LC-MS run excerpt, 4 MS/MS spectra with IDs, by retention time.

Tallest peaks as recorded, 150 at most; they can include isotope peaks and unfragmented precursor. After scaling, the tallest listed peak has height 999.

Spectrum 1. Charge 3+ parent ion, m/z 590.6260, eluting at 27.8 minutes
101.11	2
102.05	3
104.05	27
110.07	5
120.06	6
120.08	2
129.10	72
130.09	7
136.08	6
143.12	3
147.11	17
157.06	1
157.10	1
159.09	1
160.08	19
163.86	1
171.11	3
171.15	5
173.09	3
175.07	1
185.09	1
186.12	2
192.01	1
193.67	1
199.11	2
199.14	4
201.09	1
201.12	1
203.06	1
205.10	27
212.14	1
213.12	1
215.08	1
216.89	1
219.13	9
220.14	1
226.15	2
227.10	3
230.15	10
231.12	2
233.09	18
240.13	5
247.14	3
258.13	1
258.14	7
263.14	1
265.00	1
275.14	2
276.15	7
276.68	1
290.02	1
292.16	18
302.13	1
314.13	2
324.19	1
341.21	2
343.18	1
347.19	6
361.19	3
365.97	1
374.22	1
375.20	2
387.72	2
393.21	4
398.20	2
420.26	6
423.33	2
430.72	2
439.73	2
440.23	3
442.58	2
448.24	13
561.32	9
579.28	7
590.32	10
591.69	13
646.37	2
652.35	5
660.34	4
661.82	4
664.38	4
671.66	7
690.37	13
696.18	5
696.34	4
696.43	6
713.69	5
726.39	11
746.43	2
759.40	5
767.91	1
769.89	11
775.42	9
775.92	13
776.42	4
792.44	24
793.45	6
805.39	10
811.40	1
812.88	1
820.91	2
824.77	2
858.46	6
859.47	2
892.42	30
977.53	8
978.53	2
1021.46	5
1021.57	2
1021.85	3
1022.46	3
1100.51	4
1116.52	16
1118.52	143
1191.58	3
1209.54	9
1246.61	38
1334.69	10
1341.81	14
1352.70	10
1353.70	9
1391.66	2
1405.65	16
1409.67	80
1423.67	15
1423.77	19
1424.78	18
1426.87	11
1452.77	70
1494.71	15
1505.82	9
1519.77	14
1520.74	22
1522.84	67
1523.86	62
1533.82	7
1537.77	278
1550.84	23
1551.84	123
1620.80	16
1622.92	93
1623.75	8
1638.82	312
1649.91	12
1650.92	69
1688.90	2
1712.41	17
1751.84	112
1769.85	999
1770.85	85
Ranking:
* MTKYKPESDELTAEK (confidence 99%)
Chemical formula: C76H124N18O28S
Share of listed intensity explained: 68%
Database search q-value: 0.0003
Ion assignments: 101.11 is K immonium; 102.05 is E immonium; 104.05 is M immonium; 129.10 is y1-H2O; 130.09 is y1-NH3; 136.08 is Y immonium; 147.11 is y1; 205.10 is a2; 215.08 is b2-H2O; 233.09 is b2; 258.14 is y2-H2O; 276.15 is y2; 302.13 is int. TAE; 314.13 is int. PES; 343.18 is b3-H2O; 347.19 is y3; 361.19 is b3; 375.20 is b6^2; 393.21 is int. TKY; 420.26 is int. KYK; 430.72 is b7-H2O^2; 439.73 is b7^2; 448.24 is y4; 561.32 is y5; 652.35 is b5; 661.82 is b11^2; 690.37 is y6; 696.34 is y12-H2O^2; 805.39 is y7; 811.40 is y14-NH3^2; 892.42 is y8; 1021.46 is y9; 1022.46 is y9+i; 1100.51 is y10-H2O; 1118.52 is y10; 1209.54 is b10; 1246.61 is y11; 1391.66 is y12-H2O; 1405.65 is b12-H2O; 1409.67 is y12; 1423.67 is b12; 1494.71 is b13; 1520.74 is y13-NH3; 1537.77 is y13; 1620.80 is y14-H2O; 1623.75 is b14; 1638.82 is y14; 1769.85 is parent; 1770.85 is parent+i
Further peaks fit a co-eluting peptide: ERLKHQPDGKYVVVT, charge 3, m/z 590.33; its peaks: 120.06 is y1; 219.13 is y2; 664.38 is b5; 792.44 is b6; 977.53 is y9; 1352.70 is b11; 1550.84 is b13; 1649.91 is b14

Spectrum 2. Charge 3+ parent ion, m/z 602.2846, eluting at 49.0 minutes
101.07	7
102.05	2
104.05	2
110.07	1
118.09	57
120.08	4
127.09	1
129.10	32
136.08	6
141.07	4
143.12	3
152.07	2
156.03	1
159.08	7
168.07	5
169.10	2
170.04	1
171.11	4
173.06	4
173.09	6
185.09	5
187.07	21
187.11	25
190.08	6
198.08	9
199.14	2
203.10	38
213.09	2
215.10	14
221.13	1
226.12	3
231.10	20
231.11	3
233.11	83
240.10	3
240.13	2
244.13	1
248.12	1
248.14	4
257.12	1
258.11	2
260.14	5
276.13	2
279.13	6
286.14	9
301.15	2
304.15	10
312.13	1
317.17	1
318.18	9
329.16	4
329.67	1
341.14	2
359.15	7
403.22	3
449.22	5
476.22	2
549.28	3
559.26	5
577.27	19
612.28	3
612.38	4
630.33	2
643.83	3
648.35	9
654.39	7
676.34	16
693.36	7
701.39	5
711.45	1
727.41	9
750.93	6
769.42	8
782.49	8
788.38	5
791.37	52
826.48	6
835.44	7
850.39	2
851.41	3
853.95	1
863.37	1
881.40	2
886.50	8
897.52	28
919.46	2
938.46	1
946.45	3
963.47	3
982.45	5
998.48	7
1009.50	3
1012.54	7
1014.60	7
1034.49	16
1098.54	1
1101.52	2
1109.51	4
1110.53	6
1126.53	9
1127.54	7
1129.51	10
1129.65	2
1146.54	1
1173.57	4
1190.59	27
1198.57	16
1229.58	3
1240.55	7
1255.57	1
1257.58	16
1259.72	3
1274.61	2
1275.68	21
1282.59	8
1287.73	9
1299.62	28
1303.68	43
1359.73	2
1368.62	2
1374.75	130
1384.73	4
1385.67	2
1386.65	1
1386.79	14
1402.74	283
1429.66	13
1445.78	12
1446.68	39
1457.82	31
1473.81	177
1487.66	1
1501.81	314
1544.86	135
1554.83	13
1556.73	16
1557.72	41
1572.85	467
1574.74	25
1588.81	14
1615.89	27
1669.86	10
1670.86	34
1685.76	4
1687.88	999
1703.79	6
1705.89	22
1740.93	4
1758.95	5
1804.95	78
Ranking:
* TEQFTAMRDLYMKNG (confidence 90%)
Chemical formula: C77H121N21O25S2
Share of listed intensity explained: 8%
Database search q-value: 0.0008
Ion assignments: 101.07 is Q immonium; 102.05 is E immonium; 104.05 is M immonium; 120.08 is F immonium; 136.08 is Y immonium; 173.06 is y2-NH3; 190.08 is y2; 203.10 is a2; 213.09 is b2-H2O; 231.10 is b2; 301.15 is y3-NH3; 318.18 is y3; 341.14 is b3-H2O; 359.15 is b3; 449.22 is y4; 612.28 is y5; 1109.51 is y9-H2O; 1198.57 is y10; 1282.59 is y11-NH3; 1299.62 is y11; 1429.66 is y12-NH3; 1446.68 is y12; 1487.66 is b12; 1556.73 is y13-H2O; 1557.72 is y13-NH3; 1574.74 is y13; 1703.79 is y14
Further peaks fit a co-eluting peptide: DGRFTVDKDRLVVADV, charge 3, m/z 602.32; its peaks: 118.09 is y1; 233.11 is y2; 304.15 is y3; 329.16 is b3; 403.22 is y4; 476.22 is b4; 577.27 is b5; 676.34 is b6; 791.37 is b7; 886.50 is y8; 919.46 is b8; 1034.49 is b9; 1190.59 is b10; 1303.68 is b11; 1402.74 is b12; 1501.81 is b13; 1572.85 is b14; 1687.88 is b15

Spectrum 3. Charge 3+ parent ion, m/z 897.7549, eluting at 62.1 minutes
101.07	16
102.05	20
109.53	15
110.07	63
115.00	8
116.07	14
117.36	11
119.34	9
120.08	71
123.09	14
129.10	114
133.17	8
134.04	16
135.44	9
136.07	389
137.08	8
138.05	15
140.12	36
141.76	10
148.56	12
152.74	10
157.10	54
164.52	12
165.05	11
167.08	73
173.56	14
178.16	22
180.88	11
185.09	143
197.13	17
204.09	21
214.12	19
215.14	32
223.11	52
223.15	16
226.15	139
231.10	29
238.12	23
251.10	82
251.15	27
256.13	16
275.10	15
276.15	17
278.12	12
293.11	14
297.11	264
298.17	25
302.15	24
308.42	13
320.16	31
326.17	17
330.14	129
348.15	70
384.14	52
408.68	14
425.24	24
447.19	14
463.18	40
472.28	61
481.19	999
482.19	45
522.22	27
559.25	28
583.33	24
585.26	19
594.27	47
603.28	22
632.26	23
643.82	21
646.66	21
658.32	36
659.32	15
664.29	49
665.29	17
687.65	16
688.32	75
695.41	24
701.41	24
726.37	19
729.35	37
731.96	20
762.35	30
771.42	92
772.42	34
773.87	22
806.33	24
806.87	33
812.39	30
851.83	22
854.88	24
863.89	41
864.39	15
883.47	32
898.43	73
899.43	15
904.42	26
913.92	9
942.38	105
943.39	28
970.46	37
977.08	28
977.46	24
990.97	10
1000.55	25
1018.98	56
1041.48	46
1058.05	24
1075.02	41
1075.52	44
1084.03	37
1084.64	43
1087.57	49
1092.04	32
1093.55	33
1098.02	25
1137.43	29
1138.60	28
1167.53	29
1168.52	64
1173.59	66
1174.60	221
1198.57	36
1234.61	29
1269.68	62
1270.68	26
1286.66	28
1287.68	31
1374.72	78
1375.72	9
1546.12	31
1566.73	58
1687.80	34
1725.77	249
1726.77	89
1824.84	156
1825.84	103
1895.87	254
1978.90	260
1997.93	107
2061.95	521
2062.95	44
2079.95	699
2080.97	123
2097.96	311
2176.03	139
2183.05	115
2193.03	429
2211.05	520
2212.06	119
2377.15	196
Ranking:
* DYKDESGFPKPPSYNVATTLPSYD (confidence 90%)
Chemical formula: C122H175N27O42
Share of listed intensity explained: 61%
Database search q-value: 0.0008
Ion assignments: 102.05 is E immonium; 120.08 is F immonium; 134.04 is y1; 136.07 is Y immonium; 137.08 is Y immonium+i; 157.10 is int. PS-CO; 167.08 is int. PS-H2O; 185.09 is int. PS; 197.13 is int. TL-H2O; 214.12 is int. NV; 215.14 is int. TL; 226.15 is int. PK; 251.10 is a2; 297.11 is y2; 298.17 is int. LPS; 302.15 is int. GFP; 330.14 is int. PSY-H2O; 348.15 is int. PSY; 384.14 is y3; 463.18 is y4-H2O; 481.19 is y4; 482.19 is y4+i; 522.22 is b4; 559.25 is int. PPSYN; 594.27 is y5; 658.32 is int. PPSYNV; 659.32 is int. PPSYNV+i; 854.88 is b15-NH3^2; 942.38 is b8; 943.39 is b8+i; 1167.53 is b10; 1198.57 is y22-NH3^2; 1725.77 is b15; 1726.77 is b15+i; 1824.84 is b16; 1825.84 is b16+i; 1895.87 is b17; 1978.90 is b18-H2O; 2079.95 is b19-H2O; 2080.97 is b19-H2O+i; 2097.96 is b19; 2183.05 is a20; 2193.03 is b20-H2O; 2211.05 is b20; 2212.06 is b20+i

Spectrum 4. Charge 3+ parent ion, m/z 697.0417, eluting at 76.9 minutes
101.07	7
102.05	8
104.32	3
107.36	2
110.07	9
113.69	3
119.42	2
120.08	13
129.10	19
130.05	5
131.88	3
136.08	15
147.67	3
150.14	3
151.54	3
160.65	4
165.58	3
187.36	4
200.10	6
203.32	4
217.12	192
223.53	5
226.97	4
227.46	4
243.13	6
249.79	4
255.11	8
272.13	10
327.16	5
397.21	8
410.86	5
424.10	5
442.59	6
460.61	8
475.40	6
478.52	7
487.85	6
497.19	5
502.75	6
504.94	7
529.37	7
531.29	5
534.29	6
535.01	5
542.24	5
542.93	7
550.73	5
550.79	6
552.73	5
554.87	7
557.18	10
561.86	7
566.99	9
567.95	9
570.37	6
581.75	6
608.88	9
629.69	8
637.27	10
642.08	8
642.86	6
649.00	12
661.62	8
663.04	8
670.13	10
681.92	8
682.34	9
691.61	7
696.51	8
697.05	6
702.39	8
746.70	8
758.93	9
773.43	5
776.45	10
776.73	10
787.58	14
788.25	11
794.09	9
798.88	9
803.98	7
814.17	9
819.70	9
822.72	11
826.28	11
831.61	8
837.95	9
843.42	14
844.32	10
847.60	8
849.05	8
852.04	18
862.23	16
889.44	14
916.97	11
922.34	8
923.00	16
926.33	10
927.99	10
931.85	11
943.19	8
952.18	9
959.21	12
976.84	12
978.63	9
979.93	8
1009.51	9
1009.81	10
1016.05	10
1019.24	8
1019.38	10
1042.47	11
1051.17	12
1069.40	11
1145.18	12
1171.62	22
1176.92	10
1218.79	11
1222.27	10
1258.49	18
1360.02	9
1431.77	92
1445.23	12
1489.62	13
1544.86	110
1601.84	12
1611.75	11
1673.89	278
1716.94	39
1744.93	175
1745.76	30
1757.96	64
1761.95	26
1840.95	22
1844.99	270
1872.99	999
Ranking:
* DRPTFVALRDFLLEAQPT (confidence 90%)
Chemical formula: C95H149N25O28
Share of listed intensity explained: 67%
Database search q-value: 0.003
Ion assignments: 101.07 is Q immonium; 102.05 is y1-H2O; 120.08 is F immonium; 200.10 is int. AQ; 217.12 is y2; 243.13 is int. LE; 255.11 is b2-NH3; 272.13 is b2; 327.16 is y3-H2O; 927.99 is b16-H2O^2; 1171.62 is b10; 1431.77 is b12; 1544.86 is b13; 1673.89 is b14; 1716.94 is a15; 1744.93 is b15; 1844.99 is a16; 1872.99 is b16

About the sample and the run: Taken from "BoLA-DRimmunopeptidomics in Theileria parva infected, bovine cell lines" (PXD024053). The analysed material came from Bos taurus. Measurement was carried out with no protease digestion.